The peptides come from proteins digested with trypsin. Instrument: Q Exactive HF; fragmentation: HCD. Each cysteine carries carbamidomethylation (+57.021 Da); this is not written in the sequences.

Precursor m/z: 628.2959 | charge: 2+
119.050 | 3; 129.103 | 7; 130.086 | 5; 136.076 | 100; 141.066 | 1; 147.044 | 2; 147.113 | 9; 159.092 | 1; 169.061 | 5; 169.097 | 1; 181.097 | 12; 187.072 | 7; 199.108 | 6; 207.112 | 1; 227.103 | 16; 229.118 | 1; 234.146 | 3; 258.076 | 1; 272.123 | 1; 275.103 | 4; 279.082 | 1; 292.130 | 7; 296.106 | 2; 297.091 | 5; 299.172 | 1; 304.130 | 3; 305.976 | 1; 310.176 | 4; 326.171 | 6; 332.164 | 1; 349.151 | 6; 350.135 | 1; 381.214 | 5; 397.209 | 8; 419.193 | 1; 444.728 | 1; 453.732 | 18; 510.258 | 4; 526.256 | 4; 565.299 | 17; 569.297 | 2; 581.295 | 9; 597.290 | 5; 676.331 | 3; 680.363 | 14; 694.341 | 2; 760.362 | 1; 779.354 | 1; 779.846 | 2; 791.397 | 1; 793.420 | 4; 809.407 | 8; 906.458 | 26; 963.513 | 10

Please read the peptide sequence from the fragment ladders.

The precursor m/z of 628.2959 at charge 2+ translates to a neutral mass of 1254.577 Da.

y fragments, read from the C-terminus, starting with one water and one proton (19.018):
y1 147.113: +128.095 = K
y2 310.176: +163.063 = Y
y3 381.214: +71.038 = A
y4 510.258: +129.044 = E
y5 581.295: +71.037 = A
y6 680.363: +99.068 = V
y7 809.407: +129.044 = E
y8 906.458: +97.051 = P
Subtract the last y ion from the whole peptide (MH+): 349.13 = possibly W + Y (order not shown)

b series, reading in from the N-terminus, initial value a proton (1.007):
b 187.072: +186.065 = possibly W, or A + D, or E + G (order not shown)
b 350.135: +163.063 = Y

Partial sequence: [186.065 Da]YPEVAEAYK.

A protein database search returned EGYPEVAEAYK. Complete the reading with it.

186.065 Da is EG, whose residues add up to 186.064.
Whole peptide: calculated 1254.577 Da, measured 1254.577.

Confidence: 0.99
Fragment annotation:
| m/z | ion |
|---|---|
| 129.103 | y1-H2O |
| 130.086 | y1-NH3 |
| 136.076 | immonium Y |
| 147.113 | y1 |
| 169.061 | b2-H2O |
| 187.072 | b2 |
| 199.108 | internal PE-CO |
| 227.103 | internal PE |
| 229.118 | internal EV |
| 272.123 | internal AEA |
| 310.176 | y2 |
| 326.171 | internal PEV |
| 350.135 | b3 |
| 381.214 | y3 |
| 444.728 | y8-H2O++ |
| 453.732 | y8++ |
| 510.258 | y4 |
| 526.256 | y9-H2O++ |
| 581.295 | y5 |
| 597.290 | internal PEVAEA |
| 680.363 | y6 |
| 791.397 | y7-H2O |
| 809.407 | y7 |
| 906.458 | y8 |
Probable co-eluting peptide: YQGLVEPAYSK [z=2] - y2 234.146, b2 292.130, b3 349.151, y3 397.209, y5 565.299, y6 694.341, y9 963.513